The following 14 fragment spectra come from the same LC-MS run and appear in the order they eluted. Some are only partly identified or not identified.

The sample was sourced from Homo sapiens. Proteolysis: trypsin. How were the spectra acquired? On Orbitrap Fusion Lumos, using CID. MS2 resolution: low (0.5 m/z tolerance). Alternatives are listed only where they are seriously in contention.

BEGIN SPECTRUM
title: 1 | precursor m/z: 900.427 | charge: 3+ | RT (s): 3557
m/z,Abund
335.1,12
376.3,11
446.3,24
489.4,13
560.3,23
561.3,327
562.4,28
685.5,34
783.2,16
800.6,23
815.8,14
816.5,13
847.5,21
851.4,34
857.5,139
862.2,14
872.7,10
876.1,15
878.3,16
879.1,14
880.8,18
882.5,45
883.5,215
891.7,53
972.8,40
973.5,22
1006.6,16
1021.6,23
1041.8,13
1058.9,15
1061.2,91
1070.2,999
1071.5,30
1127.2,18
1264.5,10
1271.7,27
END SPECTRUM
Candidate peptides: {"(+229.16)-SEDPPGQEAGSEEEGSSASGLAK(+229.16) plus a sodium ion in place of a proton (+21.982 Da), site not determined": "weak"}
What each peak is:
| m/z | ion |
|---|---|
| 560.3 | y3 |
| 972.8 | y18 2+ |
| 1021.6 | y19 2+ |
| 1070.2 | y20 2+ |
| 446.3 | b2 |
| 561.3 | b3 |
| 847.5 | b14 2+ |
| 1061.2 | y20-H2O 2+ |
| 562.4 | b3 isotope |

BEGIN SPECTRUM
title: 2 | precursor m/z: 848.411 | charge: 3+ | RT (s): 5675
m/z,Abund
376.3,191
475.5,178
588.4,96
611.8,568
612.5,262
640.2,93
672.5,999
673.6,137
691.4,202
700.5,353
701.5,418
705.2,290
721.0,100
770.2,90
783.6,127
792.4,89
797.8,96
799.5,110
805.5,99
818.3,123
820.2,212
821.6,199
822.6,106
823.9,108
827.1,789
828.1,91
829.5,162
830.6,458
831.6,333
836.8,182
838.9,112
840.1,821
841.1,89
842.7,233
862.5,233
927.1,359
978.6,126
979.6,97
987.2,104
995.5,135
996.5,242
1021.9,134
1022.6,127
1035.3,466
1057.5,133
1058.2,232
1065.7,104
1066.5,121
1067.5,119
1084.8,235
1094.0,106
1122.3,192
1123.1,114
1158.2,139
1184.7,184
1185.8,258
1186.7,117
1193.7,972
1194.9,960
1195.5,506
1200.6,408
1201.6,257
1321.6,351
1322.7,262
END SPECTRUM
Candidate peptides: {"(+229.16)-AEASIQAGAGDGEWEESEVK(+229.16) with a sodium ion in place of a proton (+21.982 Da) (unlocalised)": "strong"}
What each peak is:
| m/z | ion |
|---|---|
| 376.3 | y1 |
| 691.4 | y4 |
| 672.5 | y9 2+ |
| 978.6 | y16 2+ |
| 1021.9 | y17 2+ |
| 1057.5 | y18 2+ |
| 1122.3 | y19 2+ |
| 588.4 | b4 |
| 701.5 | b5 |
| 829.5 | b6 |
| 1200.6 | b11 |
| 705.2 | b13 2+ |
| 797.8 | b14 2+ |
| 862.5 | b15 2+ |
| 927.1 | b16 2+ |
| 1035.3 | b18 2+ |
| 1084.8 | b19 2+ |
| 475.5 | y2 or y6 2+ |
| 842.7 | prec-H2O 3+ |
| 1201.6 | b11 isotope |

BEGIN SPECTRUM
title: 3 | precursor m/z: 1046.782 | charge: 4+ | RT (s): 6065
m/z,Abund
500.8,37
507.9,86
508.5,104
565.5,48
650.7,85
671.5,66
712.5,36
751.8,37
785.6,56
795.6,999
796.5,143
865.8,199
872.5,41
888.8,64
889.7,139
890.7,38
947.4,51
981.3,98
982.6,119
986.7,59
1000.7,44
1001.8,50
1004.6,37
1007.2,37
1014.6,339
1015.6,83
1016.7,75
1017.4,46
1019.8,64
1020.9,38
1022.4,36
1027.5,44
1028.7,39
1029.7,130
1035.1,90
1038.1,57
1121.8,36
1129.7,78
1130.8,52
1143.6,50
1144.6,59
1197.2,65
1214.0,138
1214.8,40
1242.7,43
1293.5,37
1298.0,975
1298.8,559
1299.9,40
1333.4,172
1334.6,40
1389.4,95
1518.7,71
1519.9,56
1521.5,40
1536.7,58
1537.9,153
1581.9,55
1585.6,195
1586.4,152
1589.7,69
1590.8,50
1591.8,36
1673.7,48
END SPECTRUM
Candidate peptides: {"(+229.16)-STAPETAIEC(+57.02)TQAPAPASEDEK(+229.16)VVVEPPEGEEK(+229.16) as its M+1 isotope": "moderate", "(+229.16)-STAPETAIEC(+57.02)TQ(+0.98)APAPASEDEK(+229.16)VVVEPPEGEEK(+229.16)": "very weak"}
The extra dalton could be deamidation or an isotope peak.
What each peak is, taking the likeliest candidate:
| m/z | ion |
|---|---|
| 1014.6 | y7 |
| 507.9 | y7 2+ |
| 1143.6 | y8 |
| 1242.7 | y9 |
| 671.5 | y10 2+ |
| 1214.0 | y18 2+ |
| 1298.0 | y20 2+ |
| 865.8 | y20 3+ |
| 1333.4 | y21 2+ |
| 1000.7 | b8 |
| 1518.7 | b12 |
| 1589.7 | b13 |
| 795.6 | b13 2+ |
| 1007.2 | b18 2+ |
| 1585.6 | b26 2+ |
| 982.6 | b8-H2O |
| 1015.6 | y7 isotope |
| 1519.9 | b12 isotope |
| 1590.8 | b13 isotope |

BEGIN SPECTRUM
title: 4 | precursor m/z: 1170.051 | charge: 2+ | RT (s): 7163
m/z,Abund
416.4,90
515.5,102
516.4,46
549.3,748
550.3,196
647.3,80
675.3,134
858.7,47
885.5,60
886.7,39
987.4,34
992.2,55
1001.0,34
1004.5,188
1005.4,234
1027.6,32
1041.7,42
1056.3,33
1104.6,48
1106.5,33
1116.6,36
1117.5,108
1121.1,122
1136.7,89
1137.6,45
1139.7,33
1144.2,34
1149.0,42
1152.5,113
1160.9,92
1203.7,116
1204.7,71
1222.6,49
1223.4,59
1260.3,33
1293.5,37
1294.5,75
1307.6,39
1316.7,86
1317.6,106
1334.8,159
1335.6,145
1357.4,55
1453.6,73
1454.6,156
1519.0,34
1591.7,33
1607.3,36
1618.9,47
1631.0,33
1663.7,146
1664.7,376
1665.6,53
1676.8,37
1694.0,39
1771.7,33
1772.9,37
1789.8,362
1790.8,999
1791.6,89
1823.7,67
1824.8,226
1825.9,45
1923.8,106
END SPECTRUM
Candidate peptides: {"(+229.16)-SVVC(+57.02)PIC(+57.02)ASMPWGDPNYR as its M+1 isotope": "very strong"}
What each peak is:
| m/z | ion |
|---|---|
| 549.3 | y4 |
| 1004.5 | y8 |
| 1222.6 | y10 |
| 1293.5 | y11 |
| 1453.6 | y12 |
| 1663.7 | y14 |
| 1823.7 | y15 |
| 416.4 | b2 |
| 515.5 | b3 |
| 675.3 | b4 |
| 885.5 | b6 |
| 1116.6 | b8 |
| 1203.7 | b9 |
| 1334.8 | b10 |
| 1789.8 | b14 |
| 987.4 | y8-NH3 |
| 1117.5 | y9-H2O |
| 1027.6 | b7-H2O |
| 1316.7 | b10-H2O |
| 1771.7 | b14-H2O |
| 1160.9 | prec-H2O 2+ |
| 516.4 | b3 isotope |
| 550.3 | y4 isotope |
| 886.7 | b6 isotope |
| 1204.7 | b9 isotope |
| 1335.6 | b10 isotope |
| 1772.9 | b14-H2O isotope |

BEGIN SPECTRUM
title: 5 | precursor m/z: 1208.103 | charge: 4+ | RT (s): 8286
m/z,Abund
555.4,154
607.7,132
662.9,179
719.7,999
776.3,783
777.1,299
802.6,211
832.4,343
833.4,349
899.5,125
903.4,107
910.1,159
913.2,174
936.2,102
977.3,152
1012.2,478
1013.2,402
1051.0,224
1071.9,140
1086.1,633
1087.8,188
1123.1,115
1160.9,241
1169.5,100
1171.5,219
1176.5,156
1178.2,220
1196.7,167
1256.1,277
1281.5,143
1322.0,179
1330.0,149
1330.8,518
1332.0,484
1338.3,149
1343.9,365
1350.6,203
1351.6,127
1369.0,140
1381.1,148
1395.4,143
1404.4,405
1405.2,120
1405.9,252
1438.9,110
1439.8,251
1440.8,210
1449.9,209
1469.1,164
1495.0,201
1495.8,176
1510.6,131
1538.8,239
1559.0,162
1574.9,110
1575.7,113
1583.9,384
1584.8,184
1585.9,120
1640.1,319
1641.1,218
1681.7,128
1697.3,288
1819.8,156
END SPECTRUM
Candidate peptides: {"(+229.16)-NTK(+229.16)PPLSQLLIC(+57.02)Q(+0.98)AFPAVAQC(+57.02)TLHTDDNATMQNGGEC(+57.02)LR": "weak", "(+229.16)-NTK(+229.16)PPLSQ(+0.98)LLIC(+57.02)QAFPAVAQC(+57.02)TLHTDDNATMQNGGEC(+57.02)LR": "very weak", "(+229.16)-NTK(+229.16)PPLSQLLIC(+57.02)QAFPAVAQC(+57.02)TLHTDDNATMQNGGEC(+57.02)LR as its M+1 isotope": "very weak"}
What each peak is, taking the likeliest candidate:
| m/z | ion |
|---|---|
| 1350.6 | y12 |
| 1681.7 | y15 |
| 910.1 | y16 2+ |
| 1281.5 | y23 2+ |
| 1330.0 | y24 2+ |
| 936.2 | y25 3+ |
| 1583.9 | y28 2+ |
| 1640.1 | y29 2+ |
| 1169.5 | y31 3+ |
| 802.6 | b3 |
| 899.5 | b4 |
| 555.4 | b6 2+ |
| 662.9 | b8 2+ |
| 719.7 | b9 2+ |
| 776.3 | b10 2+ |
| 832.4 | b11 2+ |
| 977.3 | b13 2+ |
| 1086.1 | b15 2+ |
| 1449.9 | b22 2+ |
| 1160.9 | y20 2+ or b27 3+ |
| 1196.7 | b7 or y21 2+ |
| 1574.9 | b24 2+ or y28-H2O 2+ |
| 1351.6 | y12 isotope |

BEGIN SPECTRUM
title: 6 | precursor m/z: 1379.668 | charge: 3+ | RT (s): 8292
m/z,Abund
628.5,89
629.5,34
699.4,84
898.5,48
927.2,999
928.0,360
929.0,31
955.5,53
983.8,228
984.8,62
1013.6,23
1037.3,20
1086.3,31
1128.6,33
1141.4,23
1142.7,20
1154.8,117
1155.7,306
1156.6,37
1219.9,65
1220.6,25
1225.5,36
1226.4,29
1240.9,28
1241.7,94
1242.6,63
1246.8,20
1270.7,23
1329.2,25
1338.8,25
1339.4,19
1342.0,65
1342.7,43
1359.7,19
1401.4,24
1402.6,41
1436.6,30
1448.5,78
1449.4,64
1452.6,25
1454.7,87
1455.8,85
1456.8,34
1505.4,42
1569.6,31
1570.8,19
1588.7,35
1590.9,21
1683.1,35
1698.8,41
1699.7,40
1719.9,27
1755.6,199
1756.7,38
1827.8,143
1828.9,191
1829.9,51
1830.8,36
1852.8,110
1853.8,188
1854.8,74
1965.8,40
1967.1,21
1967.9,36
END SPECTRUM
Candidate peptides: {"(+229.16)-VEEADGGLQINVDEEPFVLPPAGEMEQ(+0.98)DAQAPDLQR": "weak", "(+229.16)-VEEADGGLQINVDEEPFVLPPAGEMEQDAQAPDLQR as its M+1 isotope": "very weak"}
The extra dalton could be deamidation or an isotope peak.
What each peak is, taking the likeliest candidate:
| m/z | ion |
|---|---|
| 628.5 | y5 |
| 699.4 | y6 |
| 898.5 | y8 |
| 1013.6 | y9 |
| 1402.6 | y12 |
| 1588.7 | y14 |
| 1853.8 | y17 |
| 927.2 | y17 2+ |
| 983.8 | y18 2+ |
| 1155.7 | y21 2+ |
| 1505.4 | y27 2+ |
| 1128.6 | b9 |
| 1241.7 | b10 |
| 1454.7 | b12 |
| 1698.8 | b14 |
| 1827.8 | b15 |
| 1719.9 | b30 2+ |
| 1755.6 | b31 2+ |
| 1338.8 | b11-NH3 |
| 1852.8 | b33-H2O 2+ or b33-NH3 2+ |
| 629.5 | y5 isotope |
| 1242.6 | b10 isotope |
| 1455.8 | b12 isotope |
| 1699.7 | b14 isotope |
| 1828.9 | b15 isotope |
| 1854.8 | y17 isotope |

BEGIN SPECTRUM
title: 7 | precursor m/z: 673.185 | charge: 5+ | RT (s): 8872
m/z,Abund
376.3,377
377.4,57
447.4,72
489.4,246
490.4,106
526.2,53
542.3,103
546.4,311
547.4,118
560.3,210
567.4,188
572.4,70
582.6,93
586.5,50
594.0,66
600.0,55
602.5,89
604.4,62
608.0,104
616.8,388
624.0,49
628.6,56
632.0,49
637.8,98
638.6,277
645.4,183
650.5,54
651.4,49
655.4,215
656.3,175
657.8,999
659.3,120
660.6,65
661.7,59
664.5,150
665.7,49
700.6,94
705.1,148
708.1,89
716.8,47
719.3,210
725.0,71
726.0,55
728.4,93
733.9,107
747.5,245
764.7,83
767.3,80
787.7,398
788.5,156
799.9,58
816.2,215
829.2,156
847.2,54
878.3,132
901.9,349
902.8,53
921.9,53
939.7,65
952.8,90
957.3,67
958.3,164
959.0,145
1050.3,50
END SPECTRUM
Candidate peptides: {"(+229.16)-EPPQLVLGLHFLGPNAGEVTQGFALGIK(+229.16) as its M+1 isotope": "very weak", "(+229.16)-EPPQLVLGLHFLGPN(+0.98)AGEVTQGFALGIK(+229.16)": "very weak", "(+229.16)-EPPQ(+0.98)LVLGLHFLGPNAGEVTQGFALGIK(+229.16)": "very weak"}
What each peak is, taking the likeliest candidate:
| m/z | ion |
|---|---|
| 376.3 | y1 |
| 489.4 | y2 |
| 546.4 | y3 |
| 659.3 | y4 |
| 582.6 | y9 2+ |
| 632.0 | y10 2+ |
| 725.0 | y12 2+ |
| 657.8 | b10 2+ |
| 787.7 | b12 2+ |
| 816.2 | b13 2+ |
| 957.3 | b16 2+ |
| 1050.3 | b18 2+ |
| 377.4 | y1 isotope |
| 490.4 | y2 isotope |
| 547.4 | y3 isotope |

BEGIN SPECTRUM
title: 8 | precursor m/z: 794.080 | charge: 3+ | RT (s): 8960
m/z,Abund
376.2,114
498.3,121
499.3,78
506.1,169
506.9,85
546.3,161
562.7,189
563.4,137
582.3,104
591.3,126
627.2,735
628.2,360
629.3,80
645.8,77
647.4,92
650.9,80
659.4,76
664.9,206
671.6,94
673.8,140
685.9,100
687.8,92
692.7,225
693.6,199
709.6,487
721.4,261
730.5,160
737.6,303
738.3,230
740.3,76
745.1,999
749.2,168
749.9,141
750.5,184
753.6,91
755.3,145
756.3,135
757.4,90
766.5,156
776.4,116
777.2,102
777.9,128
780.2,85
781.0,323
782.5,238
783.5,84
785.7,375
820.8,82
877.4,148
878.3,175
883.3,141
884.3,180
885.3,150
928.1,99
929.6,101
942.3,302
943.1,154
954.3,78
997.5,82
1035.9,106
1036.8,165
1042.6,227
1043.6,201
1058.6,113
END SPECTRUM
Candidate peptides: {"(+229.16)-QQLALNLLEMIQ(+0.98)QEC(+57.02)YR": "very weak", "(+229.16)-QQLALNLLEMIQQ(+0.98)EC(+57.02)YR": "very weak"}
The site of the modification is ambiguous.
What each peak is, taking the likeliest candidate:
| m/z | ion |
|---|---|
| 498.3 | y3 |
| 627.2 | y4 |
| 755.3 | y5 |
| 884.3 | y6 |
| 997.5 | y7 |
| 685.9 | y10 2+ |
| 562.7 | b8 2+ |
| 692.7 | b10 2+ |
| 749.2 | b11 2+ |
| 942.3 | b14 2+ |
| 738.3 | y5-NH3 |
| 766.5 | b5-NH3 |
| 628.2 | y4 isotope |

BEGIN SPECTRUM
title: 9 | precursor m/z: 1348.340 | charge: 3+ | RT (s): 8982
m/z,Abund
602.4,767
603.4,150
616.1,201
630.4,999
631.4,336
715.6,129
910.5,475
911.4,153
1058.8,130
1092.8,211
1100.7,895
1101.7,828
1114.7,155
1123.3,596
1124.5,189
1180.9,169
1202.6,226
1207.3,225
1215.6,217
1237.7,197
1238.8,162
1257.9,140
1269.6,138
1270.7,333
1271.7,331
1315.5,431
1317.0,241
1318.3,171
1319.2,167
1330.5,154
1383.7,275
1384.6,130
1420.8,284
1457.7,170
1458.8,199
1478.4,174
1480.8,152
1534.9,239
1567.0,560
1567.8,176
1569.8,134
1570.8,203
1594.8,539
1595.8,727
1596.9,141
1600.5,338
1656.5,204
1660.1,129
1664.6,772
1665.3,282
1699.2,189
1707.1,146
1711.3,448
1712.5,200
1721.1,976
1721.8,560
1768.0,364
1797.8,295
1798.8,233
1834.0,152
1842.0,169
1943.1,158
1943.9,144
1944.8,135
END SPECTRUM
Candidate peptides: {"(+229.16)-MFSEADAC(+57.02)ELWIDEK(+229.16)EQWLNNMQIPEK(+229.16) as its M+1 isotope": "strong"}
What each peak is:
| m/z | ion |
|---|---|
| 602.4 | y3 |
| 715.6 | y4 |
| 1202.6 | y8 |
| 1058.8 | y13 2+ |
| 1123.3 | y14 2+ |
| 1180.9 | y15 2+ |
| 1330.5 | y17 2+ |
| 1567.0 | y21 2+ |
| 1660.1 | y23 2+ |
| 1768.0 | y25 2+ |
| 910.5 | b6 |
| 1383.7 | b10 |
| 1569.8 | b11 |
| 1797.8 | b13 |
| 1207.3 | b16 2+ |
| 1420.8 | b19 2+ |
| 1534.9 | b21 2+ |
| 1600.5 | b22 2+ |
| 1664.6 | b23 2+ |
| 1721.1 | b24 2+ |
| 1834.0 | b26 2+ |
| 603.4 | y3 isotope |
| 911.4 | b6 isotope |
| 1384.6 | b10 isotope |
| 1798.8 | b13 isotope |

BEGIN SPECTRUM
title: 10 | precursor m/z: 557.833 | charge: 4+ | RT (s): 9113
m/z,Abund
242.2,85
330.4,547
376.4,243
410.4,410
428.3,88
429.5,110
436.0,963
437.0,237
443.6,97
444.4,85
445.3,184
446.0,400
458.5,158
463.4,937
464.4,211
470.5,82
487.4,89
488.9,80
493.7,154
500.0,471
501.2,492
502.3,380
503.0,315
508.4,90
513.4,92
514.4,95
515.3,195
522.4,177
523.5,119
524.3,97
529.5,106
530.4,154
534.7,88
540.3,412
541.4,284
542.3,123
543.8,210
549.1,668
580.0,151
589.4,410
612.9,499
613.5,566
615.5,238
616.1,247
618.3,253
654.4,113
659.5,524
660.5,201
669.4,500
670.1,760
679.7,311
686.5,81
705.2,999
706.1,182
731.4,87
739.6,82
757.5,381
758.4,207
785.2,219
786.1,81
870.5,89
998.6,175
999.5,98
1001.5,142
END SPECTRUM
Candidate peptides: {"(+229.16)-LEDVALQILLAC(+57.02)PVSK(+229.16) as its M+1 isotope": "very strong"}
What each peak is:
| m/z | ion |
|---|---|
| 376.4 | y1 |
| 463.4 | y2 |
| 659.5 | y4 |
| 330.4 | y4 2+ |
| 410.4 | y5 2+ |
| 446.0 | y6 2+ |
| 615.5 | y9 2+ |
| 679.7 | y10 2+ |
| 686.5 | b4 |
| 757.5 | b5 |
| 870.5 | b6 |
| 998.6 | b7 |
| 612.9 | b9 2+ |
| 669.4 | b10 2+ |
| 705.2 | b11 2+ |
| 785.2 | b12 2+ |
| 464.4 | y2 isotope |
| 660.5 | y4 isotope |
| 758.4 | b5 isotope |
| 999.5 | b7 isotope |

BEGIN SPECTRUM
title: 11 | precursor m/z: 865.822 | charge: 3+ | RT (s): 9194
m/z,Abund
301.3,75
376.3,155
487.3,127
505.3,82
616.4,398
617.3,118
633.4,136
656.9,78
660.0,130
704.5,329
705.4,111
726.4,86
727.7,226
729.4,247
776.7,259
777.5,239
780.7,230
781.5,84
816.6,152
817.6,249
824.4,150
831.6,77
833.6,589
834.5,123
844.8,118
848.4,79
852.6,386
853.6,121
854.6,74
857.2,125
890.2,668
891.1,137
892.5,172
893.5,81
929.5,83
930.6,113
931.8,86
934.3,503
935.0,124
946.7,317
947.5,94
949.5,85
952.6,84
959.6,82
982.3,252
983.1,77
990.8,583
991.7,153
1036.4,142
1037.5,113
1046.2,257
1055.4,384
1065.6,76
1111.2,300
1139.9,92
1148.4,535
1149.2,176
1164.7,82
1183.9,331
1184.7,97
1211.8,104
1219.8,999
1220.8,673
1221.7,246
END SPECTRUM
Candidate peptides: unidentified

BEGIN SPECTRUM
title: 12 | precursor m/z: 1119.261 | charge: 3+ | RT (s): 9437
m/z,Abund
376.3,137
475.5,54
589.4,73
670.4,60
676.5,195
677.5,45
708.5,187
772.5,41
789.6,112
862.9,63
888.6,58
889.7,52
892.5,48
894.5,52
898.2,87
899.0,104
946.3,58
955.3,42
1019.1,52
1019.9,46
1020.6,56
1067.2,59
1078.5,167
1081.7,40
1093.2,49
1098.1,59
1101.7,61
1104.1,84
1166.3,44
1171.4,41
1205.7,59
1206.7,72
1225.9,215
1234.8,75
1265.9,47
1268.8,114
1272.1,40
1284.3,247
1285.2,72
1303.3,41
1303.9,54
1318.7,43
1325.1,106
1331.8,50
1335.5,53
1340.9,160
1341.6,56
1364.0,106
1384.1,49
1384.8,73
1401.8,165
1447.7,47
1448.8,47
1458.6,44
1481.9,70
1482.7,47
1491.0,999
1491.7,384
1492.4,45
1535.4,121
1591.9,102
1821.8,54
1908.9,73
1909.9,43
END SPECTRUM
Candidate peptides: {"(+229.16)-LVDISYGGEN(+0.98)GFNQAIELSTEVLSNVK(+229.16)": "moderate"}
What each peak is:
| m/z | ion |
|---|---|
| 376.3 | y1 |
| 475.5 | y2 |
| 589.4 | y3 |
| 676.5 | y4 |
| 789.6 | y5 |
| 888.6 | y6 |
| 1205.7 | y9 |
| 1447.7 | y11 |
| 670.4 | b4 |
| 862.9 | b14 2+ |
| 1908.9 | b16 |
| 1234.8 | b21 2+ |
| 1284.3 | b22 2+ |
| 1340.9 | b23 2+ |
| 1491.0 | b26 2+ |
| 772.5 | y5-NH3 |
| 1101.7 | y8-NH3 |
| 1448.8 | y25-H2O 2+ |
| 1067.2 | b18-H2O 2+ |
| 1225.9 | b21-H2O 2+ |
| 1331.8 | b23-H2O 2+ |
| 1481.9 | b26-H2O 2+ |
| 892.5 | a6 |
| 677.5 | y4 isotope |
| 1909.9 | b16 isotope |

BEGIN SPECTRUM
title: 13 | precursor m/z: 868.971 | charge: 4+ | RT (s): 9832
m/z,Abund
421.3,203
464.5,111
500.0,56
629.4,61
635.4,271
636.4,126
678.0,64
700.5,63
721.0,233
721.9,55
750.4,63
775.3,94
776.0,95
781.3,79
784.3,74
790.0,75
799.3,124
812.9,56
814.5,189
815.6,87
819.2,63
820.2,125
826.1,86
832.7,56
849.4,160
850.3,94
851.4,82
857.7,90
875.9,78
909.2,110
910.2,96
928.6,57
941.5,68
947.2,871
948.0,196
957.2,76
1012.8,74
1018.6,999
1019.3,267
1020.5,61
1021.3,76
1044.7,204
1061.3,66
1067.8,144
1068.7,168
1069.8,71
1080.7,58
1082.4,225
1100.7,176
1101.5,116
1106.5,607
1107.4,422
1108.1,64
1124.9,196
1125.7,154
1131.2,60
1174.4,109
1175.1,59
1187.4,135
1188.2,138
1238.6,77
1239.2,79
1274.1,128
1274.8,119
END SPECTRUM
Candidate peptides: {"(+229.16)-LASQANIAQVLAELK(+229.16)EYATEVDVDFVR, carrying a sodium ion in place of a proton (+21.982 Da) at an undetermined site": "strong"}
What each peak is:
| m/z | ion |
|---|---|
| 421.3 | y3 |
| 635.4 | y5 |
| 750.4 | y6 |
| 849.4 | y7 |
| 957.2 | y14 2+ |
| 1124.9 | y17 2+ |
| 1174.4 | y18 2+ |
| 826.1 | y19 3+ |
| 1274.1 | y20 2+ |
| 629.4 | b4 |
| 700.5 | b5 |
| 814.5 | b6 |
| 1080.7 | b16 2+ |
| 636.4 | y5 isotope |
| 815.6 | b6 isotope |
| 850.3 | y7 isotope |

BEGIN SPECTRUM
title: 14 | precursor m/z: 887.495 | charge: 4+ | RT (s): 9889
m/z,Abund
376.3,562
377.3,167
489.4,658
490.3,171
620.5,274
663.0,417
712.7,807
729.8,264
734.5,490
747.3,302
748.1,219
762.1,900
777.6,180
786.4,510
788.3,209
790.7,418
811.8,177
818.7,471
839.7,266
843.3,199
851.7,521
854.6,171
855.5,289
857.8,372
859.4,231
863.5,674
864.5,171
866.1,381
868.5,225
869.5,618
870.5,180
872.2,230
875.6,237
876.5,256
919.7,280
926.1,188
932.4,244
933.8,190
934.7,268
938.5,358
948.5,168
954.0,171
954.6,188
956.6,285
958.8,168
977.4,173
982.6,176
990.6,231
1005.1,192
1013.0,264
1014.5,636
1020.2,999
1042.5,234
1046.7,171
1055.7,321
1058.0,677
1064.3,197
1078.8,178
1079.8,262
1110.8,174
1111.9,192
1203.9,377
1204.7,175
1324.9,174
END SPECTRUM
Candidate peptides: {"(+229.16)-LDLLAQAGVDVVVLDSSQGNSIFQINMIK(+229.16) as its M+1 isotope": "weak", "(+229.16)-LDLLAQAGVDVVVLDSSQGN(+0.98)SIFQINMIK(+229.16)": "very weak", "(+229.16)-LDLLAQAGVDVVVLDSSQGNSIFQ(+0.98)INMIK(+229.16)": "very weak"}
What each peak is, taking the likeliest candidate:
| m/z | ion |
|---|---|
| 376.3 | y1 |
| 489.4 | y2 |
| 620.5 | y3 |
| 734.5 | y4 |
| 1013.0 | y16 2+ |
| 1111.9 | y18 2+ |
| 954.6 | b7 |
| 1110.8 | b9 |
| 1324.9 | b11 |
| 818.7 | b14 2+ |
| 919.7 | b16 2+ |
| 1055.7 | b19 2+ |
| 1046.7 | b19-H2O 2+ |
| 1203.9 | b22-H2O 2+ |
| 377.3 | y1 isotope |
| 490.3 | y2 isotope |